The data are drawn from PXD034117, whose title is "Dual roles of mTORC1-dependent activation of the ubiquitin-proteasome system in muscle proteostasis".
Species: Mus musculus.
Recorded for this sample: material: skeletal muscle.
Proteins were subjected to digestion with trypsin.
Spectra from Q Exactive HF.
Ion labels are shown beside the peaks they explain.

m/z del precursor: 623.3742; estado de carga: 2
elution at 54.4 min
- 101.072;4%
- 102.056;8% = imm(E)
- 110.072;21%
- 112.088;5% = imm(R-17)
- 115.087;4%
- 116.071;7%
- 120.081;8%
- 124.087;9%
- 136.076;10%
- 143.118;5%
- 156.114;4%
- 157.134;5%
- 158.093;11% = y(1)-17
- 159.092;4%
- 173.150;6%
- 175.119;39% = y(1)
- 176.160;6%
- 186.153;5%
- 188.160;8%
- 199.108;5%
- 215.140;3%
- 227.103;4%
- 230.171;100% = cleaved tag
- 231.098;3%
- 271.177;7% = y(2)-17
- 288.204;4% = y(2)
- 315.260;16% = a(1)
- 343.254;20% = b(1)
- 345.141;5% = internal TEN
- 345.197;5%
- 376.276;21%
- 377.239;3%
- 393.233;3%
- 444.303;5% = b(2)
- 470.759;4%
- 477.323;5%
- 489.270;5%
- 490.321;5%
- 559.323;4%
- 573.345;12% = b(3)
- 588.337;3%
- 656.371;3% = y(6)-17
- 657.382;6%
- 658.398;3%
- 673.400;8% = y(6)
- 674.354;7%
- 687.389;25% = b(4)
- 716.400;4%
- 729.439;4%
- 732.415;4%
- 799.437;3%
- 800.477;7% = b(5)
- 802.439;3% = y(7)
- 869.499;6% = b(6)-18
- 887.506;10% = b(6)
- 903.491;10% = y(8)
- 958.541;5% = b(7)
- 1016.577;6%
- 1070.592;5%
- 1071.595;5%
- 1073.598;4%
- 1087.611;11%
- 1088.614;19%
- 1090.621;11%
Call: (tmt)-LTENLSALR
Probability correct: 0.99
Other contenders: -
Modified residues: a TMT 6/10/11-plex tag on the N-terminus
Formula: C51[13C]4H97N14[15N]O17
Calculated mass: 1244.7291 Da
Protein: Protein bicaudal D homolog 2 (Bicd2, Q921C5)
Observed mass: 1244.734 Da